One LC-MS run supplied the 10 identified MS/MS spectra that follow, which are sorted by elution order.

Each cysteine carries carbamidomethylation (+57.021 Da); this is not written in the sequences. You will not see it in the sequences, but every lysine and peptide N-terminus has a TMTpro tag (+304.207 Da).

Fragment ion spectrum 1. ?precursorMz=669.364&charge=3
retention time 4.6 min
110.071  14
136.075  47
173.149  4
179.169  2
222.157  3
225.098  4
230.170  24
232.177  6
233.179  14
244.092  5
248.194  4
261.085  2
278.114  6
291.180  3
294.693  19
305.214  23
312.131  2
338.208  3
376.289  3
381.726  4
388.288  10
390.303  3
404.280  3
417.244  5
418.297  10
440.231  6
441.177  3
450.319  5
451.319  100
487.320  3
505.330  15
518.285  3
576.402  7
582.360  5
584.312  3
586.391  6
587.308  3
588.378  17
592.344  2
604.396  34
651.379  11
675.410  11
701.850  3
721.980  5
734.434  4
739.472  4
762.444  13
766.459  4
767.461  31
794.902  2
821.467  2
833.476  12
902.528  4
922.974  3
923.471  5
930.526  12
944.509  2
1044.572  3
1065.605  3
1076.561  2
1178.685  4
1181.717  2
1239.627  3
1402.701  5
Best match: ISVYYNEASSHK (very strong)
Monoisotopic mass: 2005.0766 Da
Observed mass: 2005.070 Da
Order not shown by the fragments: none
Labelled peaks:
110.071  14 (immonium H)
136.075  47 (immonium Y)
173.149  4 (?)
179.169  2 (?)
222.157  3 (?)
225.098  4 (int. SH)
230.170  24 (?)
232.177  6 (?)
233.179  14 (?)
244.092  5 (int. NE)
248.194  4 (?)
261.085  2 (?)
278.114  6 (int. YN)
291.180  3 (?)
294.693  19 (y2^2)
305.214  23 (cleaved tag)
312.131  2 (int. SSH)
338.208  3 (y3^2)
376.289  3 (?)
381.726  4 (y4^2)
388.288  10 (?)
390.303  3 (a1)
404.280  3 (?)
417.244  5 (y5^2)
418.297  10 (b1)
440.231  6 (?)
441.177  3 (int. YYN)
450.319  5 (?)
451.319  100 (y1)
487.320  3 (b2-H2O)
505.330  15 (b2)
518.285  3 (?)
576.402  7 (a3)
582.360  5 (?)
584.312  3 (?)
586.391  6 (b3-H2O)
587.308  3 (?)
588.378  17 (y2)
592.344  2 (?)
604.396  34 (b3)
651.379  11 (?)
675.410  11 (y3)
701.850  3 (y9^2)
721.980  5 (?)
734.434  4 (?)
739.472  4 (?)
762.444  13 (y4)
766.459  4 (?)
767.461  31 (b4)
794.902  2 (y11^2)
821.467  2 (?)
833.476  12 (y5)
902.528  4 (a5)
922.974  3 (?)
923.471  5 (?)
930.526  12 (b5)
944.509  2 (y6-H2O)
1044.572  3 (b6)
1065.605  3 (?)
1076.561  2 (y7)
1178.685  4 (?)
1181.717  2 (?)
1239.627  3 (y8)
1402.701  5 (y9)

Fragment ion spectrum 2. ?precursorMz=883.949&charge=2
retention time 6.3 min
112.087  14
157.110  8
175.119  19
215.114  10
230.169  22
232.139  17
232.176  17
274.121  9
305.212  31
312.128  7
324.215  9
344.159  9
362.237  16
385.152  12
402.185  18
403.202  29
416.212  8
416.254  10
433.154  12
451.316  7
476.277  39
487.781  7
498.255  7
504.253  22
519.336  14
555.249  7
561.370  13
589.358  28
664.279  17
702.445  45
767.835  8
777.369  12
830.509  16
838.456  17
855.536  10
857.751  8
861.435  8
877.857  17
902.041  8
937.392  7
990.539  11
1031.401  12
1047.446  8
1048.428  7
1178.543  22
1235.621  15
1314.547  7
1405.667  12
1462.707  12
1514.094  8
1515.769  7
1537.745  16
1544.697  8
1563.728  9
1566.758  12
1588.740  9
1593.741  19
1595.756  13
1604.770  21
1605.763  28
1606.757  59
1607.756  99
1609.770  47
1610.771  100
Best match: GNLLQCICTGNGR (very strong)
Monoisotopic mass: 1765.8888 Da
Observed mass: 1765.883 Da
Order not shown by the fragments: G10-N11
Labelled peaks:
112.087  14 (immonium R-NH3)
157.110  8 (y1-H2O)
175.119  19 (y1)
215.114  10 (y2-NH3)
230.169  22 (?)
232.139  17 (y2)
232.176  17 (?)
274.121  9 (?)
305.212  31 (cleaved tag)
312.128  7 (?)
324.215  9 (?)
344.159  9 (?)
362.237  16 (b1)
385.152  12 (?)
402.185  18 (?)
403.202  29 (y4)
416.212  8 (?)
416.254  10 (?)
433.154  12 (?)
451.316  7 (?)
476.277  39 (b2)
487.781  7 (?)
498.255  7 (?)
504.253  22 (y5)
519.336  14 (?)
555.249  7 (?)
561.370  13 (a3)
589.358  28 (b3)
664.279  17 (y6)
702.445  45 (b4)
767.835  8 (?)
777.369  12 (y7)
830.509  16 (b5)
838.456  17 (?)
855.536  10 (?)
857.751  8 (?)
861.435  8 (?)
877.857  17 (?)
902.041  8 (?)
937.392  7 (y8)
990.539  11 (b6)
1031.401  12 (?)
1047.446  8 (y9-H2O)
1048.428  7 (y9-NH3)
1178.543  22 (y10)
1235.621  15 (?)
1314.547  7 (?)
1405.667  12 (y12)
1462.707  12 (?)
1514.094  8 (?)
1515.769  7 (?)
1537.745  16 (?)
1544.697  8 (?)
1563.728  9 (?)
1566.758  12 (?)
1588.740  9 (?)
1593.741  19 (?)
1595.756  13 (?)
1604.770  21 (?)
1605.763  28 (?)
1606.757  59 (?)
1607.756  99 (?)
1609.770  47 (?)
1610.771  100 (?)

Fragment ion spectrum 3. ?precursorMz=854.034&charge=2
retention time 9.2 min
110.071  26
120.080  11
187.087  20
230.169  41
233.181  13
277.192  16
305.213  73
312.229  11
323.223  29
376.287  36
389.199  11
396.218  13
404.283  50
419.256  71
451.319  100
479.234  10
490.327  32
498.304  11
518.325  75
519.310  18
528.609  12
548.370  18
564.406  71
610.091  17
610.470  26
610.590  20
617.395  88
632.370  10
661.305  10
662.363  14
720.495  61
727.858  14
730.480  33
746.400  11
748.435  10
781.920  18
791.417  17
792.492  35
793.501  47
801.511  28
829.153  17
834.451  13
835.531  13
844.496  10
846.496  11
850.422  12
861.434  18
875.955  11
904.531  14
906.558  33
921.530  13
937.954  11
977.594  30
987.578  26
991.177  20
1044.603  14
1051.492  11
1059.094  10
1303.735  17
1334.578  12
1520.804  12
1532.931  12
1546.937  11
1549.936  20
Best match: NVVIAADGVLK (very strong)
Monoisotopic mass: 1706.0588 Da
Observed mass: 1706.053 Da
Order not shown by the fragments: none
Labelled peaks:
110.071  26 (?)
120.080  11 (?)
187.087  20 (?)
230.169  41 (?)
233.181  13 (?)
277.192  16 (?)
305.213  73 (cleaved tag)
312.229  11 (int. VVI)
323.223  29 (?)
376.287  36 (?)
389.199  11 (?)
396.218  13 (?)
404.283  50 (?)
419.256  71 (b1)
451.319  100 (y1)
479.234  10 (?)
490.327  32 (a2)
498.304  11 (?)
518.325  75 (b2)
519.310  18 (?)
528.609  12 (?)
548.370  18 (?)
564.406  71 (y2)
610.091  17 (?)
610.470  26 (?)
610.590  20 (?)
617.395  88 (b3)
632.370  10 (?)
661.305  10 (?)
662.363  14 (?)
720.495  61 (y4)
727.858  14 (?)
730.480  33 (b4)
746.400  11 (?)
748.435  10 (?)
781.920  18 (?)
791.417  17 (?)
792.492  35 (?)
793.501  47 (?)
801.511  28 (b5)
829.153  17 (?)
834.451  13 (?)
835.531  13 (y5)
844.496  10 (?)
846.496  11 (?)
850.422  12 (?)
861.434  18 (?)
875.955  11 (?)
904.531  14 (?)
906.558  33 (y6)
921.530  13 (?)
937.954  11 (?)
977.594  30 (y7)
987.578  26 (b7)
991.177  20 (?)
1044.603  14 (b8)
1051.492  11 (?)
1059.094  10 (?)
1303.735  17 (?)
1334.578  12 (?)
1520.804  12 (?)
1532.931  12 (?)
1546.937  11 (?)
1549.936  20 (?)

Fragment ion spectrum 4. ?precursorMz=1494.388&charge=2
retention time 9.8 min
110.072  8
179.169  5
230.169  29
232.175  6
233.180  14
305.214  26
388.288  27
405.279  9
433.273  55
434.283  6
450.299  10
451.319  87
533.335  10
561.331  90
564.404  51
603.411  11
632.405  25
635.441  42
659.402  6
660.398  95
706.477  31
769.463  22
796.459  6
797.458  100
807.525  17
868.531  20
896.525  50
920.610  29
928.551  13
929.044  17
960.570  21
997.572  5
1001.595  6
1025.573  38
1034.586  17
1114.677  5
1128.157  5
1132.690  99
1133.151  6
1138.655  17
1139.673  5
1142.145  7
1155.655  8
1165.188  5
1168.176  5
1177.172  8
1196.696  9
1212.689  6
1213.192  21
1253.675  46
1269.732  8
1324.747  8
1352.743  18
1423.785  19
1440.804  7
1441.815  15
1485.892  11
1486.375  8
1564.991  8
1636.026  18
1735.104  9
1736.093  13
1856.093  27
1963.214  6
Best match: QQVHVELDVAKPDLTAALK (very strong)
Monoisotopic mass: 2986.7637 Da
Observed mass: 2986.761 Da
Order not shown by the fragments: P12-D13
Labelled peaks:
110.072  8 (immonium H)
179.169  5 (?)
230.169  29 (?)
232.175  6 (?)
233.180  14 (?)
305.214  26 (cleaved tag)
388.288  27 (?)
405.279  9 (a1)
433.273  55 (b1)
434.283  6 (?)
450.299  10 (?)
451.319  87 (y1)
533.335  10 (a2)
561.331  90 (b2)
564.404  51 (y2)
603.411  11 (int. VAK)
632.405  25 (a3)
635.441  42 (y3)
659.402  6 (?)
660.398  95 (b3)
706.477  31 (y4)
769.463  22 (a4)
796.459  6 (?)
797.458  100 (b4)
807.525  17 (y5)
868.531  20 (a5)
896.525  50 (b5)
920.610  29 (y6)
928.551  13 (b11^2)
929.044  17 (b11^2 M+1)
960.570  21 (?)
997.572  5 (a6)
1001.595  6 (?)
1025.573  38 (b6)
1034.586  17 (b13^2)
1114.677  5 (y8-H2O)
1128.157  5 (?)
1132.690  99 (y8)
1133.151  6 (?)
1138.655  17 (b7)
1139.673  5 (?)
1142.145  7 (?)
1155.655  8 (?)
1165.188  5 (?)
1168.176  5 (b16-H2O^2)
1177.172  8 (b16^2)
1196.696  9 (?)
1212.689  6 (b17^2)
1213.192  21 (?)
1253.675  46 (b8)
1269.732  8 (y18-NH3^2)
1324.747  8 (a9)
1352.743  18 (b9)
1423.785  19 (b10)
1440.804  7 (?)
1441.815  15 (?)
1485.892  11 (?)
1486.375  8 (?)
1564.991  8 (y9)
1636.026  18 (y10)
1735.104  9 (y11)
1736.093  13 (?)
1856.093  27 (b11)
1963.214  6 (y13)

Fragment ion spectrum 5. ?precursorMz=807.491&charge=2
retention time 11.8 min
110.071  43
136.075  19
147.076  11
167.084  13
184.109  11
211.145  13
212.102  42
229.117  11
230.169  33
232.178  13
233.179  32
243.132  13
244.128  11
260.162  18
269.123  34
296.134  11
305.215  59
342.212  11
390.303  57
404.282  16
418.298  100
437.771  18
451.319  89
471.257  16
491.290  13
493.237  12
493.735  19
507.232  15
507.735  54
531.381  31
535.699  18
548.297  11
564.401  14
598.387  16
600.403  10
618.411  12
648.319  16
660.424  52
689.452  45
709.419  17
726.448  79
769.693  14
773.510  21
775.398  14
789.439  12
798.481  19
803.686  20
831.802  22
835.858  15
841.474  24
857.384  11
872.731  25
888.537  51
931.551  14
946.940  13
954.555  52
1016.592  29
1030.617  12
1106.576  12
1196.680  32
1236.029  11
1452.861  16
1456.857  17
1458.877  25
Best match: ILELDQFK (very strong)
Monoisotopic mass: 1612.9685 Da
Observed mass: 1612.967 Da
Order not shown by the fragments: none
Labelled peaks:
110.071  43 (?)
136.075  19 (?)
147.076  11 (?)
167.084  13 (?)
184.109  11 (?)
211.145  13 (?)
212.102  42 (?)
229.117  11 (int. LD)
230.169  33 (?)
232.178  13 (?)
233.179  32 (?)
243.132  13 (int. LE)
244.128  11 (?)
260.162  18 (?)
269.123  34 (?)
296.134  11 (?)
305.215  59 (cleaved tag)
342.212  11 (?)
390.303  57 (a1)
404.282  16 (?)
418.298  100 (b1)
437.771  18 (?)
451.319  89 (y1)
471.257  16 (?)
491.290  13 (?)
493.237  12 (?)
493.735  19 (?)
507.232  15 (?)
507.735  54 (?)
531.381  31 (b2)
535.699  18 (?)
548.297  11 (?)
564.401  14 (?)
598.387  16 (y2)
600.403  10 (?)
618.411  12 (?)
648.319  16 (?)
660.424  52 (b3)
689.452  45 (?)
709.419  17 (y3-NH3)
726.448  79 (y3)
769.693  14 (?)
773.510  21 (b4)
775.398  14 (?)
789.439  12 (?)
798.481  19 (precursor-H2O^2)
803.686  20 (?)
831.802  22 (?)
835.858  15 (?)
841.474  24 (y4)
857.384  11 (?)
872.731  25 (?)
888.537  51 (b5)
931.551  14 (?)
946.940  13 (?)
954.555  52 (y5)
1016.592  29 (b6)
1030.617  12 (?)
1106.576  12 (?)
1196.680  32 (y7)
1236.029  11 (?)
1452.861  16 (?)
1456.857  17 (?)
1458.877  25 (?)

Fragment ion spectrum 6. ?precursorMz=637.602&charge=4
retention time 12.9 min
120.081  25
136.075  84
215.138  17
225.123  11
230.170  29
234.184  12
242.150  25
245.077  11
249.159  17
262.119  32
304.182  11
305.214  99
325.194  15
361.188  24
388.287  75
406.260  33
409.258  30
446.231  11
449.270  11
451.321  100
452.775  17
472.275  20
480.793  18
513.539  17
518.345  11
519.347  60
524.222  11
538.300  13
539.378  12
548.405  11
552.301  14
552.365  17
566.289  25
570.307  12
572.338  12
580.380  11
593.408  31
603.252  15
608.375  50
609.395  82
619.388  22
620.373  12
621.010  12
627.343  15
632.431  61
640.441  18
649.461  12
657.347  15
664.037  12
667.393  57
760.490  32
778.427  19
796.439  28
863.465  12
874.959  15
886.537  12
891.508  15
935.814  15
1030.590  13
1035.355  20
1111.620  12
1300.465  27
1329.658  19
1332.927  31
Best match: TLLQGSGCLAGIYLEDTK (strong)
Monoisotopic mass: 2546.3911 Da
Observed mass: 2546.379 Da
Order not shown by the fragments: G5-L14
Labelled peaks:
120.081  25 (?)
136.075  84 (immonium Y)
215.138  17 (?)
225.123  11 (?)
230.170  29 (?)
234.184  12 (?)
242.150  25 (int. LAG)
245.077  11 (?)
249.159  17 (?)
262.119  32 (?)
304.182  11 (?)
305.214  99 (cleaved tag)
325.194  15 (y3-H2O^2)
361.188  24 (?)
388.287  75 (?)
406.260  33 (b1)
409.258  30 (?)
446.231  11 (?)
449.270  11 (?)
451.321  100 (y1)
452.775  17 (?)
472.275  20 (?)
480.793  18 (?)
513.539  17 (?)
518.345  11 (?)
519.347  60 (b2)
524.222  11 (?)
538.300  13 (?)
539.378  12 (?)
548.405  11 (?)
552.301  14 (?)
552.365  17 (y2)
566.289  25 (?)
570.307  12 (?)
572.338  12 (?)
580.380  11 (?)
593.408  31 (?)
603.252  15 (?)
608.375  50 (?)
609.395  82 (?)
619.388  22 (?)
620.373  12 (?)
621.010  12 (?)
627.343  15 (?)
632.431  61 (b3)
640.441  18 (?)
649.461  12 (?)
657.347  15 (?)
664.037  12 (?)
667.393  57 (y3)
760.490  32 (b4)
778.427  19 (y4-H2O)
796.439  28 (y4)
863.465  12 (?)
874.959  15 (?)
886.537  12 (b6-H2O)
891.508  15 (y5-H2O)
935.814  15 (?)
1030.590  13 (?)
1035.355  20 (?)
1111.620  12 (?)
1300.465  27 (?)
1329.658  19 (?)
1332.927  31 (?)

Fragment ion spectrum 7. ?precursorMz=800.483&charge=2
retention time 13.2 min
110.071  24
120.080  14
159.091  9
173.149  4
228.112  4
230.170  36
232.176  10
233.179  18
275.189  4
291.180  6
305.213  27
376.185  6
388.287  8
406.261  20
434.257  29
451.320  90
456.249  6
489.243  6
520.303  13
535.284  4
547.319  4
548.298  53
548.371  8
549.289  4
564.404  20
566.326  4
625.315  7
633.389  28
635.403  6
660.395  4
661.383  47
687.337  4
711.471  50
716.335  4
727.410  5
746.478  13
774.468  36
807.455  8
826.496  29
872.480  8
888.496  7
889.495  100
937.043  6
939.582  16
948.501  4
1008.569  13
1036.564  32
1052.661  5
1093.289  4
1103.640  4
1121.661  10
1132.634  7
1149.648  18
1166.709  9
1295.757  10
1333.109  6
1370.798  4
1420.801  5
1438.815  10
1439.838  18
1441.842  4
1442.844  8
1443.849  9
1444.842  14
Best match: ENLLDFIK (very strong)
Monoisotopic mass: 1598.9529 Da
Observed mass: 1598.951 Da
Order not shown by the fragments: none
Labelled peaks:
110.071  24 (?)
120.080  14 (immonium F)
159.091  9 (?)
173.149  4 (?)
228.112  4 (?)
230.170  36 (?)
232.176  10 (?)
233.179  18 (?)
275.189  4 (?)
291.180  6 (?)
305.213  27 (cleaved tag)
376.185  6 (int. LDF)
388.287  8 (?)
406.261  20 (a1)
434.257  29 (b1)
451.320  90 (y1)
456.249  6 (?)
489.243  6 (?)
520.303  13 (a2)
535.284  4 (?)
547.319  4 (?)
548.298  53 (b2)
548.371  8 (?)
549.289  4 (?)
564.404  20 (y2)
566.326  4 (?)
625.315  7 (?)
633.389  28 (a3)
635.403  6 (?)
660.395  4 (?)
661.383  47 (b3)
687.337  4 (?)
711.471  50 (y3)
716.335  4 (?)
727.410  5 (?)
746.478  13 (?)
774.468  36 (b4)
807.455  8 (?)
826.496  29 (y4)
872.480  8 (?)
888.496  7 (?)
889.495  100 (b5)
937.043  6 (?)
939.582  16 (y5)
948.501  4 (?)
1008.569  13 (a6)
1036.564  32 (b6)
1052.661  5 (y6)
1093.289  4 (?)
1103.640  4 (?)
1121.661  10 (?)
1132.634  7 (?)
1149.648  18 (b7)
1166.709  9 (y7)
1295.757  10 (?)
1333.109  6 (?)
1370.798  4 (?)
1420.801  5 (?)
1438.815  10 (?)
1439.838  18 (?)
1441.842  4 (?)
1442.844  8 (?)
1443.849  9 (?)
1444.842  14 (?)

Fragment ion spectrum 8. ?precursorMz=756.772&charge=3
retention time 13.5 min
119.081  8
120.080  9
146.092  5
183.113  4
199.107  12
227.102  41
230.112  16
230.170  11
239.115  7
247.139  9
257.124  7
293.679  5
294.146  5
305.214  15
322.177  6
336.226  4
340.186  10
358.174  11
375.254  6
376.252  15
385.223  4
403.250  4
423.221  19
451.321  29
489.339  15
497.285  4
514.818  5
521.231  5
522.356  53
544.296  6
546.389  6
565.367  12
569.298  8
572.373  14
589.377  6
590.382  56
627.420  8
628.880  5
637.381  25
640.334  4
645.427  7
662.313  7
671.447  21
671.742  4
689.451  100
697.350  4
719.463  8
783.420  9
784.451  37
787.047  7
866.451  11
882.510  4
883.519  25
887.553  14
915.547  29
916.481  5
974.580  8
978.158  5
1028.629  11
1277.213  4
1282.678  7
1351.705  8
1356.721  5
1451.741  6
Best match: ALTVPELTQQVFDAK (very strong)
Monoisotopic mass: 2267.3022 Da
Observed mass: 2267.294 Da
Order not shown by the fragments: P5-E6, T8-Q10
Labelled peaks:
119.081  8 (?)
120.080  9 (immonium F)
146.092  5 (?)
183.113  4 (?)
199.107  12 (int. PE-CO)
227.102  41 (int. PE)
230.112  16 (int. TQ)
230.170  11 (?)
239.115  7 (?)
247.139  9 (?)
257.124  7 (int. QQ)
293.679  5 (?)
294.146  5 (?)
305.214  15 (cleaved tag)
322.177  6 (int. PEL-H2O)
336.226  4 (?)
340.186  10 (int. PEL)
358.174  11 (int. TQQ)
375.254  6 (?)
376.252  15 (b1)
385.223  4 (?)
403.250  4 (?)
423.221  19 (?)
451.321  29 (y1)
489.339  15 (b2)
497.285  4 (y6-H2O^2)
514.818  5 (?)
521.231  5 (?)
522.356  53 (y2)
544.296  6 (?)
546.389  6 (?)
565.367  12 (?)
569.298  8 (?)
572.373  14 (b3-H2O)
589.377  6 (?)
590.382  56 (b3)
627.420  8 (?)
628.880  5 (?)
637.381  25 (y3)
640.334  4 (?)
645.427  7 (?)
662.313  7 (?)
671.447  21 (?)
671.742  4 (?)
689.451  100 (b4)
697.350  4 (int. PELTQQ)
719.463  8 (?)
783.420  9 (?)
784.451  37 (y4)
787.047  7 (?)
866.451  11 (?)
882.510  4 (?)
883.519  25 (y5)
887.553  14 (a6)
915.547  29 (b6)
916.481  5 (?)
974.580  8 (?)
978.158  5 (?)
1028.629  11 (b7)
1277.213  4 (?)
1282.678  7 (?)
1351.705  8 (?)
1356.721  5 (?)
1451.741  6 (?)

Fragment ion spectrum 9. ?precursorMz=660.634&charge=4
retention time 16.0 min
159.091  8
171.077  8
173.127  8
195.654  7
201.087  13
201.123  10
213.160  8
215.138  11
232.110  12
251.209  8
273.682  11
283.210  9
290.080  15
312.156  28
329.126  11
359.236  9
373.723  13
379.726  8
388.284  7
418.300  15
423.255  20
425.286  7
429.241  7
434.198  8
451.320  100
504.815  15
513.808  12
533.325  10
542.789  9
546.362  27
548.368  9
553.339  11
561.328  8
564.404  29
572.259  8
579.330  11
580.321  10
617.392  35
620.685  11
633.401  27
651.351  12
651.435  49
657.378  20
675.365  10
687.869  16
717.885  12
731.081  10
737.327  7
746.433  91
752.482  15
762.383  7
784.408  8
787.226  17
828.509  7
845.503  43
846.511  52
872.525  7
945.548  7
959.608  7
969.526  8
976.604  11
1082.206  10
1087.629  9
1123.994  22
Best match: LQAEVLECVSLVELTSLK (very strong)
Monoisotopic mass: 2638.5112 Da
Observed mass: 2638.507 Da
Order not shown by the fragments: L6-E7, C8-L14
Labelled peaks:
159.091  8 (?)
171.077  8 (?)
173.127  8 (int. SL-CO)
195.654  7 (?)
201.087  13 (int. AE)
201.123  10 (int. SL)
213.160  8 (int. VL)
215.138  11 (int. LT)
232.110  12 (?)
251.209  8 (?)
273.682  11 (?)
283.210  9 (?)
290.080  15 (int. EC)
312.156  28 (?)
329.126  11 (?)
359.236  9 (?)
373.723  13 (?)
379.726  8 (?)
388.284  7 (?)
418.300  15 (b1)
423.255  20 (?)
425.286  7 (?)
429.241  7 (?)
434.198  8 (?)
451.320  100 (y1)
504.815  15 (?)
513.808  12 (?)
533.325  10 (?)
542.789  9 (?)
546.362  27 (b2)
548.368  9 (?)
553.339  11 (?)
561.328  8 (?)
564.404  29 (y2)
572.259  8 (?)
579.330  11 (?)
580.321  10 (?)
617.392  35 (b3)
620.685  11 (?)
633.401  27 (?)
651.351  12 (?)
651.435  49 (y3)
657.378  20 (?)
675.365  10 (?)
687.869  16 (?)
717.885  12 (?)
731.081  10 (?)
737.327  7 (?)
746.433  91 (b4)
752.482  15 (y4)
762.383  7 (?)
784.408  8 (?)
787.226  17 (?)
828.509  7 (?)
845.503  43 (b5)
846.511  52 (?)
872.525  7 (?)
945.548  7 (?)
959.608  7 (?)
969.526  8 (?)
976.604  11 (y6-H2O)
1082.206  10 (?)
1087.629  9 (b7)
1123.994  22 (?)

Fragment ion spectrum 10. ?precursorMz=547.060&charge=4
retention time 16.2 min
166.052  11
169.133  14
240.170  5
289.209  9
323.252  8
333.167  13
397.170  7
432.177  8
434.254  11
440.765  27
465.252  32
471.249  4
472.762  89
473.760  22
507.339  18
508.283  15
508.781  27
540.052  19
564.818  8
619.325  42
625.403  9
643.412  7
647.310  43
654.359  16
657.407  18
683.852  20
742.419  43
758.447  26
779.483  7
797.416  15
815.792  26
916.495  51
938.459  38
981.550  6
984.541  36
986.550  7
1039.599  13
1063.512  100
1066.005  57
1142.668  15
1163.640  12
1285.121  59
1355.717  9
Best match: EHLLM(ox)ALADLDELLIR (strong)
Monoisotopic mass: 2184.2149 Da
Observed mass: 2184.211 Da
Order not shown by the fragments: H2-M5, D9-L10, E12-R16
Labelled peaks:
166.052  11 (?)
169.133  14 (?)
240.170  5 (?)
289.209  9 (?)
323.252  8 (?)
333.167  13 (?)
397.170  7 (?)
432.177  8 (?)
434.254  11 (b1)
440.765  27 (?)
465.252  32 (?)
471.249  4 (?)
472.762  89 (b5^2)
473.760  22 (?)
507.339  18 (?)
508.283  15 (b6^2)
508.781  27 (?)
540.052  19 (?)
564.818  8 (b7^2)
619.325  42 (?)
625.403  9 (y5-H2O)
643.412  7 (y5)
647.310  43 (?)
654.359  16 (?)
657.407  18 (?)
683.852  20 (?)
742.419  43 (y13-H2O^2)
758.447  26 (y6)
779.483  7 (b4-H2O)
797.416  15 (?)
815.792  26 (?)
916.495  51 (?)
938.459  38 (?)
981.550  6 (?)
984.541  36 (?)
986.550  7 (y8)
1039.599  13 (y9-H2O)
1063.512  100 (?)
1066.005  57 (?)
1142.668  15 (?)
1163.640  12 (?)
1285.121  59 (?)
1355.717  9 (?)

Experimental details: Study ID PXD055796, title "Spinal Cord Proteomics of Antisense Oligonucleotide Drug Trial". Taxon: Homo sapiens. Experimental condition: run type: fraction series; material: spinal cord tissue; extract: high-pH reversed-phase peptide fraction; fraction: 06. Digest: trypsin. Spectra were acquired by HCD fragmentation; the instrument was Orbitrap Astral.